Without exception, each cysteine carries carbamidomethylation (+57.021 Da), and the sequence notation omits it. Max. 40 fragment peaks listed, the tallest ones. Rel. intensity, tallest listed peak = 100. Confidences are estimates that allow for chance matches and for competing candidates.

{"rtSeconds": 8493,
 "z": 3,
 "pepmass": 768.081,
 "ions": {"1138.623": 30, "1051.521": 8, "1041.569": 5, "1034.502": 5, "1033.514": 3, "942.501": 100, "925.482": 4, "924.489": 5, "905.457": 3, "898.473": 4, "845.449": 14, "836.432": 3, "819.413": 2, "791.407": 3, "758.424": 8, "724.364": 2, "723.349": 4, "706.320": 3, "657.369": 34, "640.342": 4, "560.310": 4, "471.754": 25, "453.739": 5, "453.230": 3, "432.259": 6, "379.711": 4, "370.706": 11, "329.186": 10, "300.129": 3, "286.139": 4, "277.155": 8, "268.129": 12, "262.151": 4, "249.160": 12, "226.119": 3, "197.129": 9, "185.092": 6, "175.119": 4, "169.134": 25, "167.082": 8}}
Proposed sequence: YLFNGQLSAGLPVPSTPQGISR (confidence 99%)
Molecular formula: C104H164N28O31 | Calculated monoisotopic mass: 2301.2117 Da | Matched intensity: 93% | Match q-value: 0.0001 | Species: Caenorhabditis elegans | Order not fixed by the main ion series: Y1-L2, F3-Q6, S8-G10, G19-I20
Peak identities:
| m/z | ion |
|---|---|
| 175.12 | y(1) |
| 262.15 | y(2) |
| 432.26 | y(4) |
| 560.31 | y(5) |
| 657.37 | y(6) |
| 329.19 | y(6)++ |
| 379.71 | y(7)++ |
| 845.45 | y(8) |
| 942.50 | y(9) |
| 471.75 | y(9)++ |
| 1041.57 | y(10) |
| 1138.62 | y(11) |
| 277.16 | b(2) |
| 723.35 | b(6) |
| 836.43 | b(7) |
| 1051.52 | b(10) |
| 640.34 | y(6)-NH3 |
| 370.71 | y(7)-H2O++ |
| 924.49 | y(9)-H2O |
| 925.48 | y(9)-NH3 |
| 706.32 | b(6)-NH3 |
| 905.46 | b(8)-H2O |
| 1033.51 | b(10)-H2O |
| 1034.50 | b(10)-NH3 |
| 249.16 | a(2) |
| 167.08 | int. PS-H2O |
| 169.13 | int. PV-CO |
| 185.09 | int. PS |
| 197.13 | int. PV |
| 226.12 | int. PQ |
| 268.13 | int. PST-H2O |
| 286.14 | int. PST |
| 300.13 | int. NGQ |

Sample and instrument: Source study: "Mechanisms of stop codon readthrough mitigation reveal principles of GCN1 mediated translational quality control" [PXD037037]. Organisms in this study: Caenorhabditis elegans and Homo sapiens. Protein digestion was performed with trypsin. The instrument was Q Exactive HF, and the fragmentation method was HCD.